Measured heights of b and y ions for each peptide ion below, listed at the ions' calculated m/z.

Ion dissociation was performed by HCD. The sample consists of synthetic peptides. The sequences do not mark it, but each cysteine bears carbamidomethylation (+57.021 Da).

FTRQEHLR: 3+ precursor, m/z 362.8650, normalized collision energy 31
(175.119, 91) [y1], (213.135, 6) [y3++], (288.203, 26) [y2],
(405.224, 4) [b3], (419.736, 17) [y6++], (425.262, 22) [y3],
(470.260, 100) [y7++], (533.283, 7) [b4], (554.305, 5) [y4],
(682.363, 8) [y5]

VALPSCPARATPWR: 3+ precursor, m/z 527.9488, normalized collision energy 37
(171.113, 26) [b2], (175.119, 16) [y1], (284.197, 1) [b3],
(361.198, 1) [y2], (458.251, 3) [y3], (477.767, 9) [y8++],
(557.782, 9) [y9++], (559.299, 2) [y4], (601.298, 31) [y10++],
(628.312, 4) [b6], (630.336, 3) [y5], (649.825, 100) [y11++],
(706.367, 17) [y12++], (741.885, 15) [y13++], (954.527, 1) [y8]

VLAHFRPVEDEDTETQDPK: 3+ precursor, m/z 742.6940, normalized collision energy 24
(147.113, 2) [y1], (213.160, 14) [b2], (244.166, 89) [y2],
(284.197, 4) [b3], (359.193, 2) [y3], (362.716, 2) [b6++],
(421.256, 6) [b4], (460.777, 1) [b8++], (487.251, 1) [y4],
(525.298, 2) [b9++], (568.324, 2) [b5], (582.812, 9) [b10++],
(588.299, 6) [y5], (589.246, 1) [y10++], (647.333, 5) [b11++],
(704.846, 11) [b12++], (717.341, 3) [y6], (724.425, 4) [b6],
(751.828, 2) [y13++], (755.370, 5) [b13++], (818.389, 6) [y7],
(819.892, 10) [b14++], (829.879, 5) [y14++], (870.415, 5) [b15++],
(903.413, 24) [y15++], (920.547, 1) [b8], (933.416, 5) [y8],
(934.445, 4) [b16++], (971.943, 14) [y16++], (991.958, 100) [b17++],
(1007.461, 35) [y17++], (1049.589, 1) [b9], (1062.459, 3) [y9],
(1064.003, 2) [y18++], (1177.485, 1) [y10], (1408.686, 2) [b12],
(1638.776, 1) [b14]

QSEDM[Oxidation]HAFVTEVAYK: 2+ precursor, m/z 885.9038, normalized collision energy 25
(147.113, 56) [y1], (310.176, 100) [y2], (381.213, 91) [y3],
(480.282, 49) [y4], (582.806, 13) [y10++], (607.203, 14) [b5],
(609.324, 16) [y5], (646.267, 31) [b11++], (656.324, 64) [y11++],
(695.801, 14) [b12++], (710.372, 52) [y6], (713.837, 38) [y12++],
(731.319, 27) [b13++], (809.440, 38) [y7], (812.851, 11) [b14++],
(815.299, 13) [b7], (821.875, 34) [y14++], (956.509, 63) [y8],
(1027.546, 60) [y9], (1061.436, 17) [b9], (1164.605, 39) [y10],
(1291.526, 36) [b11], (1311.640, 16) [y11], (1461.631, 16) [b13]

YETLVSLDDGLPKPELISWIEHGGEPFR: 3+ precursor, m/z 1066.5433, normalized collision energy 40
(175.119, 42) [y1], (293.113, 100) [b2], (394.161, 73) [b3],
(400.196, 6) [y7++], (419.240, 47) [y3], (507.245, 7) [b4],
(605.304, 10) [y5], (606.313, 5) [b5], (614.299, 4) [y10++],
(662.326, 38) [y6], (714.357, 4) [y12++], (799.385, 42) [y7],
(883.947, 14) [y15++], (928.427, 22) [y8], (996.521, 7) [y17++],
(1041.511, 22) [y9], (1227.591, 14) [y10], (1314.623, 36) [y11],
(1427.707, 14) [y12], (1540.791, 10) [y13], (1766.886, 27) [y15],
(1992.034, 5) [y17]

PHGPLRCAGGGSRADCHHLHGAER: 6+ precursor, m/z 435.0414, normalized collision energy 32
(175.119, 27) [y1], (188.103, 5) [y3++], (216.614, 2) [y4++],
(235.119, 52) [b2], (273.812, 12) [y7+++], (285.143, 43) [y5++],
(292.140, 4) [b3], (304.162, 25) [y2], (319.499, 5) [y8+++],
(341.685, 11) [y6++], (372.842, 19) [y9+++], (375.199, 15) [y3],
(409.708, 2) [b7++], (410.215, 33) [y7++], (432.220, 100) [y4],
(434.863, 2) [y11+++], (435.219, 6) [b13+++], (445.227, 2) [b8++],
(473.737, 2) [b9++], (478.744, 8) [y8++], (497.241, 4) [b15+++],
(534.915, 3) [y14+++], (550.584, 2) [b16+++], (553.922, 6) [y15+++],
(558.759, 8) [y9++], (569.279, 84) [y5], (572.929, 19) [y16+++],
(596.608, 7) [y17+++], (649.952, 3) [y18+++], (651.791, 4) [y11++],
(682.363, 30) [y6], (745.357, 2) [b15++], (819.422, 6) [y7],
(825.373, 3) [b16++], (893.902, 4) [b17++], (894.409, 3) [y17++]

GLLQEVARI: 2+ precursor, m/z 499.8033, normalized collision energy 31
(132.102, 11) [y1], (171.113, 25) [b2], (284.197, 16) [b3],
(288.203, 9) [y2], (358.208, 6) [y6++], (359.240, 22) [y3],
(414.751, 8) [y7++], (458.309, 33) [y4], (587.351, 100) [y5],
(715.410, 98) [y6], (828.494, 35) [y7]

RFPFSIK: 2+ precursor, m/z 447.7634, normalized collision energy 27
(147.113, 82) [y1], (260.197, 18) [y2], (274.653, 1) [b4++],
(304.177, 8) [b2], (318.169, 8) [b5++], (347.229, 9) [y3],
(401.230, 1) [b3], (494.297, 1) [y4], (548.298, 23) [b4],
(591.350, 10) [y5], (635.330, 100) [b5], (738.419, 4) [y6],
(748.414, 85) [b6]